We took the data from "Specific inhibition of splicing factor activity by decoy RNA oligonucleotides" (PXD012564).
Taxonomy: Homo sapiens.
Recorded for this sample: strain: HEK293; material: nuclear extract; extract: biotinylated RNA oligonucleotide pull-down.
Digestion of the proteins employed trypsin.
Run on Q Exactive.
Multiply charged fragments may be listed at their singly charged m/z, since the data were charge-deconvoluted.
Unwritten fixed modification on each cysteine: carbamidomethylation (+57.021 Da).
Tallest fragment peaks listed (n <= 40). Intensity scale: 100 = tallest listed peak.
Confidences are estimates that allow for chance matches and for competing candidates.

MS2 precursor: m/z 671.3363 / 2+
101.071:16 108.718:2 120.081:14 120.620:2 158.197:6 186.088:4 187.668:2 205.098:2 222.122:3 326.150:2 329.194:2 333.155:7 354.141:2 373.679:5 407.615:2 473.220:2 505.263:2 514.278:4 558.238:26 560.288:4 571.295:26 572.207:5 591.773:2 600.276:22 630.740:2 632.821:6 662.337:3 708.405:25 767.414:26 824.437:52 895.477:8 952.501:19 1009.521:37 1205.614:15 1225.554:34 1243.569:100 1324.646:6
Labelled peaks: y3 +GPR = 329.194 | y5 +GQ = 514.278 | y6 +G = 571.295 | y8 +PV = 767.414 | y9 +G = 824.437 | y10 +A = 895.477 | y11 +G = 952.501 | y12 +G = 1009.521 | y12^2 = 505.263 | b2 +FG = 205.098 | b3 +Q = 333.155 | b7-17 = 558.238 | parent-18^2 = 662.337 | int. GQ = 186.088 | imm. Q = 101.071 | imm. F = 120.081
Candidates: {"FGQGGAGPVGGQGPR": "99%"}
Modified residues: none | Theoretical neutral mass: 1340.6585 Da | Explained intensity: 50% | Bond coverage: 9 of 14 | From protein: Splicing factor, proline- and glutamine-rich (SFPQ, P23246) | Residues: 667-681 | Measured neutral mass: 1340.658 Da | Stretches of unproven order: F1-G2, P8-V9, G11-Q12, G13-R15